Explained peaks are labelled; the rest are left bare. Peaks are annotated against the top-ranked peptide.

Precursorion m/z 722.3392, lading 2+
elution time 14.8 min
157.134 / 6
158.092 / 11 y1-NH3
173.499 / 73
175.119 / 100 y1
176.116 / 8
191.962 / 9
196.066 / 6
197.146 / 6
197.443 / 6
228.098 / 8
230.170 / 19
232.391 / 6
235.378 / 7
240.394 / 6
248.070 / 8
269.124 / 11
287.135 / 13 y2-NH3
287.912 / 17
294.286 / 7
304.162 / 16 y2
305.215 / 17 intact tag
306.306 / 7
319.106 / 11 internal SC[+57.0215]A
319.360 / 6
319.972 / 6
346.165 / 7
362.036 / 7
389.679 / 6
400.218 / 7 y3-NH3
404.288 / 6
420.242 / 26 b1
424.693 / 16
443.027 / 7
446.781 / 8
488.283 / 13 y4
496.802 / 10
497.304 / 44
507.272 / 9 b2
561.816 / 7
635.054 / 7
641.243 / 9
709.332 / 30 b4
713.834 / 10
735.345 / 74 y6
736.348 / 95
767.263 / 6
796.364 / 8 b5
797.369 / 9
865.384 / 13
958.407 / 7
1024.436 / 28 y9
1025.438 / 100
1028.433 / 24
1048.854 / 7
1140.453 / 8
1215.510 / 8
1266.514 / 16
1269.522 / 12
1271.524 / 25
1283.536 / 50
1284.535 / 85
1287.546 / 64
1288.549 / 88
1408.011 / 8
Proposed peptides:
- [+304.2071]-DSSDSC[+57.0215]AIER [0.99]
Modifications: a TMTpro tag on the N-terminus and carbamidomethylation on C6
Calculated monoisotopic mass: 1442.6632 Da
Matched intensity: 27%
Cleavages seen: 7 of 9
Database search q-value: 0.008
Protein's organism: Rattus norvegicus
Precursor neutral mass: 1442.664 Da
Order not shown by the fragments: S3-D4, A7-I8

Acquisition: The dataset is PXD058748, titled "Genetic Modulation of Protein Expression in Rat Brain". The sample was prepared from Rattus norvegicus. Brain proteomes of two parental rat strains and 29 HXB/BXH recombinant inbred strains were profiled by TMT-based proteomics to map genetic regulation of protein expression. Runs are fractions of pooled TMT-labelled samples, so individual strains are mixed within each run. Cleaved with trypsin. Mass spectrometer: Orbitrap Fusion. Fragmentation method: HCD.